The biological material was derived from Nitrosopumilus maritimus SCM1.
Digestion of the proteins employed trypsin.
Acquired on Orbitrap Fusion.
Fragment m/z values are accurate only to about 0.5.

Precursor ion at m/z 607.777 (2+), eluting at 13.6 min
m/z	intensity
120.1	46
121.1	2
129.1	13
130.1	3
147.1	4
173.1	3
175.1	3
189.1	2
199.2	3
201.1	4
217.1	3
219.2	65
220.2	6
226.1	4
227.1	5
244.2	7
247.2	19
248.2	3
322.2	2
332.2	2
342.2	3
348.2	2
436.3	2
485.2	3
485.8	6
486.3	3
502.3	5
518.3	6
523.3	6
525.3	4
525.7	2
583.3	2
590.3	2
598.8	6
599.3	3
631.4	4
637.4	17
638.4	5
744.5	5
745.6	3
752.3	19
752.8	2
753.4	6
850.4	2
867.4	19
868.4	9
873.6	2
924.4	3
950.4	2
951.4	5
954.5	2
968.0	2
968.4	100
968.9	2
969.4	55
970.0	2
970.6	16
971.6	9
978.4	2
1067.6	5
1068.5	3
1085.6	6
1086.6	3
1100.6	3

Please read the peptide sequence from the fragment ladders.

At charge 2+, a precursor m/z of 607.777 gives a neutral mass of 1213.539 Da.

Starting from water plus a proton (19.018), the y series reads from the C-terminus:
y1 175.1: +156.1 = R
y2 322.2: +147.1 = F
y3 436.3: +114.1 = N
y4 523.3: +87.0 = S
y5 637.4: +114.1 = N
y6 752.3: +114.9 = D
y7 867.4: +115.1 = D
y8 968.4: +101.0 = T
y9 1067.6: +99.2 = V
What is left from the last y ion to MH+: 146.9 = F

Here is the b series, read from the N-terminus and starting from a proton (1.007):
b2 247.2: +246.2 = possibly D + M, or F + V, or M(+15.99) + V (order not shown)
b3 348.2: +101.0 = T

The peptide in the match is FVTDDNSNFR, at 1213.536 Da by calculation.

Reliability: confident, 99%
Peak identities: 968.4: y8+; 219.2: a2+; 867.4: y7+; 247.2: b2+; 752.3: y6+; 637.4: y5+; 868.4: y7+ iso1; 598.8: precursor-H2O++; 523.3: y4+; 638.4: y5+ iso1; 1067.6: y9+; 951.4: y8-NH3+; 1068.5: y9+ iso1; 175.1: y1+; 950.4: y8-H2O+; 436.3: y3+; 850.4: y7-NH3+; 322.2: y2+; 348.2: b3+